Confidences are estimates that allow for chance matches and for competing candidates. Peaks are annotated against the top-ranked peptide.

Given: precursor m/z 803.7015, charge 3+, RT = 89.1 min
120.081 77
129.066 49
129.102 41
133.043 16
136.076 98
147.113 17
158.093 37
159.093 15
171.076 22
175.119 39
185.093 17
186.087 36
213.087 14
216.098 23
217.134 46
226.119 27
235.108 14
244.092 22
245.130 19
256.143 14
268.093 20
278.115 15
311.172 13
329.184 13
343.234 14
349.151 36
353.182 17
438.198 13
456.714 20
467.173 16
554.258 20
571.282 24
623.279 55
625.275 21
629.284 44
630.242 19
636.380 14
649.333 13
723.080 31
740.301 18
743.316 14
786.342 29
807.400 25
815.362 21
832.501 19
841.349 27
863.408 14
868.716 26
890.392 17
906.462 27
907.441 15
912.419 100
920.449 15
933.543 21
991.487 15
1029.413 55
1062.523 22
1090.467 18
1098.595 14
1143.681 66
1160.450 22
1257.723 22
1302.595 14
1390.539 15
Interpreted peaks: 175.119 (y1 +R) | 625.275 (y5) | 740.301 (y6 +D) | 841.349 (y7 +T) | 1029.413 (y9 +GM) | 1160.450 (y10 +M) | 1390.539 (y12 +TE) | 807.400 (b7) | 906.462 (b8 +V) | 158.093 (y1-NH3) | 743.316 (y13-H2O^2+) | 120.081 (F immonium) | 136.076 (Y immonium)
Call: SSYKLNNVLTEMGMTDMFGDR
Assignment confidence: 0.90
Modified residues: none | Formula: C101H161N27O35S3 | Theoretical neutral mass: 2408.0811 Da | Error: +0.7 ppm | Bond coverage: 9 of 20 | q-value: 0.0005 | From protein: Thyroxine-binding globulin (LOC127375470, A0A8P4KNY5) | Taxon: Dicentrarchus labrax | Order not fixed by the main ion series: S1-N7, T10-E11, G13-M14, M17-D20

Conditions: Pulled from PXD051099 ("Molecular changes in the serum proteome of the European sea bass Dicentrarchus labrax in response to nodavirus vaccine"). The sample was taken from Dicentrarchus labrax. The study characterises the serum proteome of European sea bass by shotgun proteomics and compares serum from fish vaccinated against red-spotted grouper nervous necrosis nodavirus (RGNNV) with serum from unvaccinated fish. The sample: material: blood serum. The proteins had been digested by trypsin. Mass spectrometer: Orbitrap Exploris 480.